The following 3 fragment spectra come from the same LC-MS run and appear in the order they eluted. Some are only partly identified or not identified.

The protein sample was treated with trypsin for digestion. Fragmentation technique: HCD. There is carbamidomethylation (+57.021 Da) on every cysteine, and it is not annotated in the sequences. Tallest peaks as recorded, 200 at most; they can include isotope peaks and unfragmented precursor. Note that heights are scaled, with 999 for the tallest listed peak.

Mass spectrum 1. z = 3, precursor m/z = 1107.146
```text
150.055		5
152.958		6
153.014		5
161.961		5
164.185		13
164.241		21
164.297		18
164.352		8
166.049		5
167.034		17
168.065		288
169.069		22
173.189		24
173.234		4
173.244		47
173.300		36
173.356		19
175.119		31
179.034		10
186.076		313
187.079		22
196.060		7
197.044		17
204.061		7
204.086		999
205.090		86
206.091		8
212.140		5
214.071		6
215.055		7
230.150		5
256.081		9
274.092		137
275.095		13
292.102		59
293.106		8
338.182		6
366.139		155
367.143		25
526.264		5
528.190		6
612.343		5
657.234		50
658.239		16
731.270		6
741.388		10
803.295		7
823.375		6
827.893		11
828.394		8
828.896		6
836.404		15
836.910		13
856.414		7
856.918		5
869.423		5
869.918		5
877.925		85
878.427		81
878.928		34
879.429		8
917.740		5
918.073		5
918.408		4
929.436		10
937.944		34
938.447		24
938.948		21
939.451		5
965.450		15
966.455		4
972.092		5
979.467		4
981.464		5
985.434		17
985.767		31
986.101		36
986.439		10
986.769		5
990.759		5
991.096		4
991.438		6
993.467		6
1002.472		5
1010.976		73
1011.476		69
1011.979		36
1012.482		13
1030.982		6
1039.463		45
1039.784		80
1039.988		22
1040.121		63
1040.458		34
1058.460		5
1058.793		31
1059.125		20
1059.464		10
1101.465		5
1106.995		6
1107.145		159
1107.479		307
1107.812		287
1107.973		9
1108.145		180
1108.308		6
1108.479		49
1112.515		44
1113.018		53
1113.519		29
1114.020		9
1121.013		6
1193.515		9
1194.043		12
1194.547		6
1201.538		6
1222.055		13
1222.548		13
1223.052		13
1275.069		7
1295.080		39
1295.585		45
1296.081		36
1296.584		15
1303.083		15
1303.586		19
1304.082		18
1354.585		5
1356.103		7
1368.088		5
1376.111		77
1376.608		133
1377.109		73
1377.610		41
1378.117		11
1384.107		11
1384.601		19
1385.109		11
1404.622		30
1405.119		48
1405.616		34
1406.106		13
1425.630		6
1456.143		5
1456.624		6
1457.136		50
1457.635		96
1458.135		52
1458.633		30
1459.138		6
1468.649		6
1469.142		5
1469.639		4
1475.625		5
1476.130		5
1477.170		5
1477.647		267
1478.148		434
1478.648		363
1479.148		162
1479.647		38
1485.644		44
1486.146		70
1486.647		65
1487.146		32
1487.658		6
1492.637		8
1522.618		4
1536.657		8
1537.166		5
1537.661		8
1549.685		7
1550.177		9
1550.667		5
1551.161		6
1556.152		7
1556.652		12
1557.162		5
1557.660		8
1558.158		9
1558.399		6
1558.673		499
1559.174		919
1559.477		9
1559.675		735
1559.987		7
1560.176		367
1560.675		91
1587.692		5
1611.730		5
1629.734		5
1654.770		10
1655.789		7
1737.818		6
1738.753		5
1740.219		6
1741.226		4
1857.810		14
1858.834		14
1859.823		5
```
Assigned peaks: nothing assigned
Likeliest peptide: none found
Measured neutral mass: 3318.416 Da

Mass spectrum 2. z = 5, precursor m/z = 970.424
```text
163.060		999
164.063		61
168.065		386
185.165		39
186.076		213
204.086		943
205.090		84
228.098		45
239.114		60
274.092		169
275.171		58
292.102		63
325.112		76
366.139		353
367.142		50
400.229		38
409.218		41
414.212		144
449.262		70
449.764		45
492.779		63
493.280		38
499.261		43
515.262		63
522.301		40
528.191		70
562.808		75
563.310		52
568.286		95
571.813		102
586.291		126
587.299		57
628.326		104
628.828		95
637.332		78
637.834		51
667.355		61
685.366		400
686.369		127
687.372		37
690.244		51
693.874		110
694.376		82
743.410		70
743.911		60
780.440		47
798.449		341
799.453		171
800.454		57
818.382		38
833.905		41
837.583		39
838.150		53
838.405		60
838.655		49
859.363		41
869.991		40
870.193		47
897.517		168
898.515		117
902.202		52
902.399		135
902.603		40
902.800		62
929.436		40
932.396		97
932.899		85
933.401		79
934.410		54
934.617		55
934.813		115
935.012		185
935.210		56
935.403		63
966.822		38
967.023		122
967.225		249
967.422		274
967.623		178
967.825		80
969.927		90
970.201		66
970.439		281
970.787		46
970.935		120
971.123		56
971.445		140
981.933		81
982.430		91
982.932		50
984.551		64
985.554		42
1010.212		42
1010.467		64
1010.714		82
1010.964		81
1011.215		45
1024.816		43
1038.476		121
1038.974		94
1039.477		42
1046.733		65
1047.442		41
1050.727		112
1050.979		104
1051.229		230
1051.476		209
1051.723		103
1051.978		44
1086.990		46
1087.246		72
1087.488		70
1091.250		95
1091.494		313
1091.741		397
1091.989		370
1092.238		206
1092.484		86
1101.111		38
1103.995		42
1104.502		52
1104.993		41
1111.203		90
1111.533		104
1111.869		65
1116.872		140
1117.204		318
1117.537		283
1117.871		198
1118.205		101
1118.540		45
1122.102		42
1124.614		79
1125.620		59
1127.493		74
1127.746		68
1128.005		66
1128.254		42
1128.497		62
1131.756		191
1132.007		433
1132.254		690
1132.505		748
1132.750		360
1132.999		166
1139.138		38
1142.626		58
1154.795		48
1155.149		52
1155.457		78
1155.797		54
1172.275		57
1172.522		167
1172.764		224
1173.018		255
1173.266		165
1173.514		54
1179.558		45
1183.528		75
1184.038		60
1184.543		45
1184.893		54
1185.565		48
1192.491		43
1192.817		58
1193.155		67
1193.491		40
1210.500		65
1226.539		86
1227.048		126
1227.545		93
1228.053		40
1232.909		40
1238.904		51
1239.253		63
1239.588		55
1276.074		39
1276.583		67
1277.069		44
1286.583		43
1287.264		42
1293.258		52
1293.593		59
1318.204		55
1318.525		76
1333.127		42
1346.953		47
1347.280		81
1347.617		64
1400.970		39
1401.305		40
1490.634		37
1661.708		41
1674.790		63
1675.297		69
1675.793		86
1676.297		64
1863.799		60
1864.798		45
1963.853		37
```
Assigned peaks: nothing assigned
Likeliest peptide: no confident match
Measured neutral mass: 4847.084 Da

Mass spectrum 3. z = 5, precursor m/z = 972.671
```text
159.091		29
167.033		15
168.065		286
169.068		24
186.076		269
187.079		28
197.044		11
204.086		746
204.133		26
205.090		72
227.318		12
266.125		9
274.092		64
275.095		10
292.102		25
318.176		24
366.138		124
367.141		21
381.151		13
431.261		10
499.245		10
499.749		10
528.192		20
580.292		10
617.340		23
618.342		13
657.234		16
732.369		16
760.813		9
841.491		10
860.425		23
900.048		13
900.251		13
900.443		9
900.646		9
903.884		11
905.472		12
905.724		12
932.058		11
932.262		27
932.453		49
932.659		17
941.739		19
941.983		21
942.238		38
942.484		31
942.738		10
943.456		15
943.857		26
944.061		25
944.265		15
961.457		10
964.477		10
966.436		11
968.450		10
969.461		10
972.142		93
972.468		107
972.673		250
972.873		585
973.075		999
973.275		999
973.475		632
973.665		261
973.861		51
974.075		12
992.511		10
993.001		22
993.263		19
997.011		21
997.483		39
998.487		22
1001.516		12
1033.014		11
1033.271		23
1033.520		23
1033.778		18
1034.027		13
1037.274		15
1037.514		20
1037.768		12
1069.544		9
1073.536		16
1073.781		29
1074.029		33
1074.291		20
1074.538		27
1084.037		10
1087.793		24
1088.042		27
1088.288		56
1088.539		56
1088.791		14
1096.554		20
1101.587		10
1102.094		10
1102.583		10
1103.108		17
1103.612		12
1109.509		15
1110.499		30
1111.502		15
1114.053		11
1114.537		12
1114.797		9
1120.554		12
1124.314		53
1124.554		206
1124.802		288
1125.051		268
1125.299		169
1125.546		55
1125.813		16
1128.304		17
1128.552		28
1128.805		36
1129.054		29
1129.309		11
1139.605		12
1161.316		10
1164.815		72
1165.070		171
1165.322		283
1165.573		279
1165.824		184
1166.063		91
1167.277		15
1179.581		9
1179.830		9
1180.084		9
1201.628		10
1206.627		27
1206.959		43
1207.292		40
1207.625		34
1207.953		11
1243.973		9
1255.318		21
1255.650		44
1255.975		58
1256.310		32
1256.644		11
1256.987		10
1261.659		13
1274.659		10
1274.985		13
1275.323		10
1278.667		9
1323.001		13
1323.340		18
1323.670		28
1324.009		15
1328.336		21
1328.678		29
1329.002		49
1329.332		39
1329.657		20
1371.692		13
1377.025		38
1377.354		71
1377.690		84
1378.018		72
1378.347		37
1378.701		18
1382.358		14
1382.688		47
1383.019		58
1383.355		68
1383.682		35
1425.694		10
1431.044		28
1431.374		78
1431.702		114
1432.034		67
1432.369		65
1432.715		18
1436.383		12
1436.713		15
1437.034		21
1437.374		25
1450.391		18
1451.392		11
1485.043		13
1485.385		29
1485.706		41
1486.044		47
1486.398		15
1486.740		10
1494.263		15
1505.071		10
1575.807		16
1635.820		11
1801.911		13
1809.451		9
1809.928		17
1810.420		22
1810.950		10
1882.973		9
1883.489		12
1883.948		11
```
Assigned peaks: 204.133 y2 +GK, 318.176 y3 +N, 431.261 y4 +L, 617.340 y5 +W, 732.369 y6 +D, 860.425 y7 +Q, 997.483 y8 +H, 1096.554 y9 +V, 168.065 ox HexNAc-2H2O, 186.076 ox HexNAc-H2O, 204.086 ox HexNAc, 366.138 ox HexHexNAc, 528.192 ox Hex2HexNAc, 941.739 Y1+Fuc 4+, 992.511 Y2+Fuc 4+, 1206.627 Y1 3+, 1255.318 Y1+Fuc 3+, 1323.001 Y2+Fuc 3+, 1328.336 Y3 3+, 1382.358 Y4 3+, 1436.383 Y5 3+, 972.673 precursor 5+, 381.151 internal HQD, 159.091 imm W, 169.068 ox HexNAc-2H2O isotope, 187.079 ox HexNAc-H2O isotope, 205.090 ox HexNAc isotope, 367.141 ox HexHexNAc isotope, 618.342 y5 isotope, 941.983 Y1+Fuc 4+ isotope, 942.238 Y1+Fuc 4+ 2nd isotope, 942.484 Y1+Fuc 4+ 3rd isotope, 972.873 precursor 5+ isotope, 973.075 precursor 5+ 2nd isotope, 973.275 precursor 5+ 3rd isotope, 998.487 y8 isotope, 1206.959 Y1 3+ isotope, 1207.292 Y1 3+ 2nd isotope, 1207.625 Y1 3+ 3rd isotope, 1255.650 Y1+Fuc 3+ isotope, 1255.975 Y1+Fuc 3+ 2nd isotope, 1256.310 Y1+Fuc 3+ 3rd isotope, 1323.340 Y2+Fuc 3+ isotope, 1323.670 Y2+Fuc 3+ 2nd isotope, 1324.009 Y2+Fuc 3+ 3rd isotope, 1328.678 Y3 3+ isotope, 1329.002 Y3 3+ 2nd isotope, 1329.332 Y3 3+ 3rd isotope, 1382.688 Y4 3+ isotope, 1383.019 Y4 3+ 2nd isotope, 1383.355 Y4 3+ 3rd isotope, 1436.713 Y5 3+ isotope
Likeliest peptide: TKPREEQFNSTFRVVSVLTVVHQDWLNGK carrying about 1445 Da of N-glycan of unsettled composition - 90%
Measured neutral mass: 4858.319 Da